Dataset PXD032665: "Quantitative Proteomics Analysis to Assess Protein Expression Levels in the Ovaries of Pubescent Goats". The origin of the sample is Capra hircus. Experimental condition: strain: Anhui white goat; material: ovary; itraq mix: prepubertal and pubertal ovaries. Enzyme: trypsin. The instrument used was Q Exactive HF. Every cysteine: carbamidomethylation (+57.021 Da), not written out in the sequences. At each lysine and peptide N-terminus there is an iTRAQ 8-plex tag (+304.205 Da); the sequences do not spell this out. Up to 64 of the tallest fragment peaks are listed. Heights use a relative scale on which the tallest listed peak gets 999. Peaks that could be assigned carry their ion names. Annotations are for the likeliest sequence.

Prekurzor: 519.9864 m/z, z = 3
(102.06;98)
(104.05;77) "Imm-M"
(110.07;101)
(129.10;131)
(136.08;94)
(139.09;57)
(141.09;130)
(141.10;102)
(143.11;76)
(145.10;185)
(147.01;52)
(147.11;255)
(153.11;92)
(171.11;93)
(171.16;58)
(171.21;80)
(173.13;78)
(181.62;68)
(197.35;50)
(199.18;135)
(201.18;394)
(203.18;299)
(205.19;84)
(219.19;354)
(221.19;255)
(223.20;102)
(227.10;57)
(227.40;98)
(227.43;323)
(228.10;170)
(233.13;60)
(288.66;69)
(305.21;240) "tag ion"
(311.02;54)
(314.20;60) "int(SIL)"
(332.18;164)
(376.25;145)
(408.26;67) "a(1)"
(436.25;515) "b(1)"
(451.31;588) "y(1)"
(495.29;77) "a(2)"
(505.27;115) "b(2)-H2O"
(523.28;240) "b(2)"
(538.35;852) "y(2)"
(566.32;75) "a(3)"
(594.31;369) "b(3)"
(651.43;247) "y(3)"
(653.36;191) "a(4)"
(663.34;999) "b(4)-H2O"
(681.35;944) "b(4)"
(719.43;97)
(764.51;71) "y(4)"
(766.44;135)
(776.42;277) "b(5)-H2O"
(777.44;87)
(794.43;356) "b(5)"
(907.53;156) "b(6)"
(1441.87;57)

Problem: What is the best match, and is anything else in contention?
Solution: MSASILLSK (99%)

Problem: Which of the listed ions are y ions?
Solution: y1, y2, y3 and y4.

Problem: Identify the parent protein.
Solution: UNC-45/Cro1/She4 central domain-containing protein (A0A8C2PK19), residues 508 to 516 (not unique: other genes encoding it, 3).

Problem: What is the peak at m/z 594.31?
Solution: Assignment for m/z 594.31: b(3), i.e. the first 3 residues (MSA), charge 1+.